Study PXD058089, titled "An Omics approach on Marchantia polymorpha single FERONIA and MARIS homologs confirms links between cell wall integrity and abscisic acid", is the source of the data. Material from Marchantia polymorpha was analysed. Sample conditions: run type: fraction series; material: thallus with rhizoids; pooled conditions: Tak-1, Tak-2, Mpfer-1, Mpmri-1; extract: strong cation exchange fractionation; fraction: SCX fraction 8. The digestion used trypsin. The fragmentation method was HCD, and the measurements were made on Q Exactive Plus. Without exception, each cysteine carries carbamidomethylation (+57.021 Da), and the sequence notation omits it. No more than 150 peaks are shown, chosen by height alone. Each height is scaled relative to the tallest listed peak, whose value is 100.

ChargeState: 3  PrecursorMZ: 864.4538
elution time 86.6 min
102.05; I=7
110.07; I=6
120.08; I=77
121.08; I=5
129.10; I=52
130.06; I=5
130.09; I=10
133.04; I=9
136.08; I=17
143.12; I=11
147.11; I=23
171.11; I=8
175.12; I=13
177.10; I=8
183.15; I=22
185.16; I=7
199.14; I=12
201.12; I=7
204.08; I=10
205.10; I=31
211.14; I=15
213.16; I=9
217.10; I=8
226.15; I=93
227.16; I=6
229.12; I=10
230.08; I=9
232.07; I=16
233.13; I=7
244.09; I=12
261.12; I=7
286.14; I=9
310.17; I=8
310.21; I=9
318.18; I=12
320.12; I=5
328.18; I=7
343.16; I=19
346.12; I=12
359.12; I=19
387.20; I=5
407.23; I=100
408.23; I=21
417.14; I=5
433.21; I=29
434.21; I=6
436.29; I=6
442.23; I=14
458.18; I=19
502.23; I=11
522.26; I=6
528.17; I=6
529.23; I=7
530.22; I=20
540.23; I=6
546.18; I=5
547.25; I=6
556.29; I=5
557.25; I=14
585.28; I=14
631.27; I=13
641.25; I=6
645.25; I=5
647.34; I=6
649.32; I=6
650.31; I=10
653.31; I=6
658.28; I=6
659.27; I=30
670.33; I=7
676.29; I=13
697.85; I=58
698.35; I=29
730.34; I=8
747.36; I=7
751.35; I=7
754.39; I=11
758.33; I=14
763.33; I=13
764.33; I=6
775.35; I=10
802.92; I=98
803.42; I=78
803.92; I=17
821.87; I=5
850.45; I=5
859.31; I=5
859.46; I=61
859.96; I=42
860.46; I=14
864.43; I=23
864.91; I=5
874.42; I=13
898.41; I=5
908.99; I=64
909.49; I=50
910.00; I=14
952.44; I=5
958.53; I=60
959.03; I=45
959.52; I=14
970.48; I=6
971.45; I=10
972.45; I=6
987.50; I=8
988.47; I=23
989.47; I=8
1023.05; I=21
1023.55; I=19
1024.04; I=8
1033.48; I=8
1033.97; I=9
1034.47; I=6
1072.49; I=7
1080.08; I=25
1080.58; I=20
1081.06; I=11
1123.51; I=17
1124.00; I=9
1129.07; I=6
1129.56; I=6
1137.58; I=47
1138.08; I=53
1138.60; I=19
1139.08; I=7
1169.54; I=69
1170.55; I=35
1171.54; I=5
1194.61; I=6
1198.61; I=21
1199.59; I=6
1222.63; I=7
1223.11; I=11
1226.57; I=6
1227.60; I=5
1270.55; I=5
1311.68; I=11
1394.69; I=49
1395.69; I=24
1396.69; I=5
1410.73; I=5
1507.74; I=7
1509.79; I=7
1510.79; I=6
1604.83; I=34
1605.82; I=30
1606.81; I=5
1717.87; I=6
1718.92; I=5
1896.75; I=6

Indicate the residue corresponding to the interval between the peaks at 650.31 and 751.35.
Spacing 101.04 -> threonine (T), residue mass 101.05.

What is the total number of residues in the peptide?
24 amino acid residues.

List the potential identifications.
FGIDNEVVLPLPKPTGYTGADPYK
Probability correct: 0.99

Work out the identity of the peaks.
102.05 immonium E; 120.08 immonium F; 121.08 immonium F isotope; 129.10 y1-H2O; 130.09 y1-NH3; 136.08 immonium Y; 143.12 int GI-CO; 147.11 y1; 171.11 int GI; 177.10 a2; 183.15 int LP-CO; 185.16 int VL-CO; 199.14 int VV; 201.12 int ID-CO; 205.10 b2; 211.14 int LP; 213.16 int VL; 226.15 int PK; 227.16 int PK isotope; 229.12 int ID; 230.08 int DN; 233.13 int PY-CO; 244.09 int NE; 261.12 int PY; 286.14 int GID; 310.17 y2; 310.21 int VLP; 318.18 b3; 328.18 int EVV; 343.16 int IDN; 359.12 int DNE; 407.23 y3; 408.23 y3 isotope; 433.21 b4; 434.21 b4 isotope; 436.29 int PLPK; 442.23 int NEVV; 458.18 int DNEV; 522.26 y4; 530.22 b5-NH3; 547.25 b5; 585.28 y11(2+); 649.32 y12(2+); 650.31 y6; 658.28 b6-H2O; 659.27 b6-NH3; 676.29 b6; 697.85 y13(2+); 698.35 y13(2+) isotope; 747.36 a7; 751.35 y7; 754.39 y14(2+); 758.33 b7-NH3; 775.35 b7; 802.92 y15(2+); 803.42 y15(2+) isotope; 803.92 y15(2+) 2nd isotope; 850.45 y16-H2O(2+); 859.46 y16(2+); 859.96 y16(2+) isotope; 860.46 y16(2+) 2nd isotope; 874.42 b8; 908.99 y17(2+); 909.49 y17(2+) isotope; 910.00 y17(2+) 2nd isotope; 958.53 y18(2+); 959.03 y18(2+) isotope; 959.52 y18(2+) 2nd isotope; 970.48 b9-NH3; 971.45 y9; 972.45 y9 isotope; 987.50 b9; 1023.05 y19(2+); 1023.55 y19(2+) isotope; 1072.49 y10; 1080.08 y20(2+); 1080.58 y20(2+) isotope; 1129.07 y21-NH3(2+); 1129.56 y21-NH3(2+) isotope; 1137.58 y21(2+); 1138.08 y21(2+) isotope; 1138.60 y21(2+) 2nd isotope; 1169.54 y11; 1170.55 y11 isotope; 1222.63 y23(2+); 1394.69 y13; 1395.69 y13 isotope; 1396.69 y13 2nd isotope; 1604.83 y15; 1605.82 y15 isotope